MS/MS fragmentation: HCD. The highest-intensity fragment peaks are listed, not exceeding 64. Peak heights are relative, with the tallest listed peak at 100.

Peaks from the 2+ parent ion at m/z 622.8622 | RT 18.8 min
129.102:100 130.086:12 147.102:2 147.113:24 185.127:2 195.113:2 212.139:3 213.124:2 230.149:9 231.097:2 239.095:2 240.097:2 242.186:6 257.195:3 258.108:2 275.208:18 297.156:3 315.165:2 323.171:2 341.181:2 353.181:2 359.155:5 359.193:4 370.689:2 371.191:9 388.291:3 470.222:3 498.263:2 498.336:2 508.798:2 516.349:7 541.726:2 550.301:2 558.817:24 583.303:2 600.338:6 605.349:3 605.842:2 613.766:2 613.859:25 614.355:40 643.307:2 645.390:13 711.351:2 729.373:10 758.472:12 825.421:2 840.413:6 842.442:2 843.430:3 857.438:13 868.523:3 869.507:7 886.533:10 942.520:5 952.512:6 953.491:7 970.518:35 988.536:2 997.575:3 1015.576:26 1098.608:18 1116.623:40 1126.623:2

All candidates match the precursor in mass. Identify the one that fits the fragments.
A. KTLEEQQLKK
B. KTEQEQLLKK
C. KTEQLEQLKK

KTEQLEQLKK, listed as C. Tally of matched b and y ions: 12 for A, 13 for B and 17 for C.

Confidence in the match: very strong
Peak identities:
- y1, 147.113
- y2, 275.208
- y3, 388.291
- y4, 516.349
- y5, 645.390
- y6, 758.472
- y7, 886.533
- y8, 1015.576
- y9, 1116.623
- y9^2+, 558.817
- b2, 230.149
- b3, 359.193
- b5, 600.338
- b6, 729.373
- b7, 857.438
- b8, 970.518
- b9, 1098.608
- y1-H2O, 129.102
- y1-NH3, 130.086
- y2-H2O, 257.195
- y4-H2O, 498.336
- y7-H2O, 868.523
- y7-NH3, 869.507
- y8-H2O, 997.575
- y9-NH3^2+, 550.301
- b2-H2O, 212.139
- b2-NH3, 213.124
- b3-H2O, 341.181
- b4-NH3, 470.222
- b5-NH3, 583.303
- b7-NH3, 840.413
- b8-H2O, 952.512
- b8-NH3, 953.491
- a8, 942.520
- p-H2O^2+, 613.859
- p-NH3^2+, 614.355
- internal-TE, 231.097
- internal-EQ-H2O, 240.097
- internal-LK, 242.186
- internal-EQ, 258.108
- internal-EQL-H2O, 353.181
- internal-TEQ, 359.155
- internal-EQL, 371.191